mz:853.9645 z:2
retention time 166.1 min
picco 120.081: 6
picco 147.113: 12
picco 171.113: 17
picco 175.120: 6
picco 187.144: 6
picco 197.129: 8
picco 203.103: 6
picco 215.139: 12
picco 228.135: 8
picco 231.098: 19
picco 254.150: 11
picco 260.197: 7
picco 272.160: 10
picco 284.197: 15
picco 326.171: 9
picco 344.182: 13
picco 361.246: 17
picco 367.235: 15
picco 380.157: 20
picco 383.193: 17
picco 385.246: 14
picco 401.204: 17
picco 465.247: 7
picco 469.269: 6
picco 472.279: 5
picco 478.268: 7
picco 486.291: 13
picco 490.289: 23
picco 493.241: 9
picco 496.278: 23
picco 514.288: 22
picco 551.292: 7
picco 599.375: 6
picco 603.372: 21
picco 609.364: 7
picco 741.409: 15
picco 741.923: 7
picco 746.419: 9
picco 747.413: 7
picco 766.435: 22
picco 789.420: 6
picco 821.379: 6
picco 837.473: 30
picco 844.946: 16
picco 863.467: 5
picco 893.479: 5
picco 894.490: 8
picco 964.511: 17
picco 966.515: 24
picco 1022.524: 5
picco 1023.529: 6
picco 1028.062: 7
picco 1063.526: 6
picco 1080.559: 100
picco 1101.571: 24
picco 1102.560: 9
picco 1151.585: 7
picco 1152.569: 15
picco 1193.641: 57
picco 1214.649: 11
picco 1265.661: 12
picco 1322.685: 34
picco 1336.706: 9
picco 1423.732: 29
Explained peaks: 147.11 y1 +K, 260.20 y2 +L, 361.25 y3 +T, 490.29 y4 +E, 603.37 y5 +I, 766.44 y6 +Y, 837.47 y7 +A, 966.52 y8 +E, 1080.56 y9 +N, 1193.64 y10 +I, 1322.69 y11 +E, 1423.73 y12 +T, 171.11 b2 +LG, 284.20 b3 +L, 385.25 b4 +T, 514.29 b5 +E, 741.41 b7 +IN, 472.28 y4-H2O, 1063.53 y9-NH3, 367.24 b4-H2O, 496.28 b5-H2O, 609.36 b6-H2O, 486.29 a5, 187.14 LT-CO internal, 197.13 LT-H2O internal, 203.10 TE-CO internal, 215.14 LT internal, 228.14 IN internal, 231.10 TE internal, 254.15 GLT-H2O internal, 272.16 GLT internal, 326.17 LTE-H2O internal, 344.18 LTE internal, 401.20 GLTE internal
Possible peptides:
1) LGLTEINEAYIETLK (prob. 99%)
Theoretical neutral mass: 1705.9138 Da | Precursor error: +0.4 ppm | Bonds covered: 13 of 14 | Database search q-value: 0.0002 | Source protein: Cysteine protease ATG4B (ATG4B, Q6PZ02) | Protein's organism: Gallus gallus

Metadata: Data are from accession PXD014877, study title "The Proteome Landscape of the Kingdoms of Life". Experimental condition: organism: Gallus gallus; fraction: high-pH fraction 7. Digestion protease: trypsin. The mass spectrometer used was Q Exactive, with HCD as the fragmentation method.